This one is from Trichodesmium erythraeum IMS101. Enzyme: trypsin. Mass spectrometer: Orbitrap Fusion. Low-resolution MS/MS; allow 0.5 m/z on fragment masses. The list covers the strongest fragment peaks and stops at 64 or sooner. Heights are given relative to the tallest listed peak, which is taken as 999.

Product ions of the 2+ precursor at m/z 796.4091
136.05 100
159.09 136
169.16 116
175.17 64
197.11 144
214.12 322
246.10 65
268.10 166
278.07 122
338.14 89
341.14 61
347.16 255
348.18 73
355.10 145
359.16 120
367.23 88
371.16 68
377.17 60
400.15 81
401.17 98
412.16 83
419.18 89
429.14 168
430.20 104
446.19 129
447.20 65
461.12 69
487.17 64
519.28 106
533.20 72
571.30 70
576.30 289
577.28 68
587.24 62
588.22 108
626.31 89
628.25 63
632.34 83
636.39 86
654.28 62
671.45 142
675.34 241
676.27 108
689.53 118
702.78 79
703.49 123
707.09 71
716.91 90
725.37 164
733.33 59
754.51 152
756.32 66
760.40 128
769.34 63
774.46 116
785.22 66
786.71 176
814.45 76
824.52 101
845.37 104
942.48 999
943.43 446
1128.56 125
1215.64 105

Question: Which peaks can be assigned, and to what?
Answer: y5 (519.28), y6 (576.30), y7 (675.34), y7++ (338.14), y8 (774.46), y9 (845.37), y10 (942.48), y11 (1128.56), y12 (1215.64), b2 (214.12), b3 (377.17), y4-H2O (400.15), y4-NH3 (401.17), y8-H2O (756.32), b2-NH3 (197.11), b3-H2O (359.16), b4-H2O (446.19), b5-H2O (632.34), Imm-Y (136.05), Imm-W (159.09), y6 M+1 (577.28), y7 M+1 (676.27), y10 M+1 (943.43)

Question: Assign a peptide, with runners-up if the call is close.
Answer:
  VNYSWPAVVGTEAAK - 0.99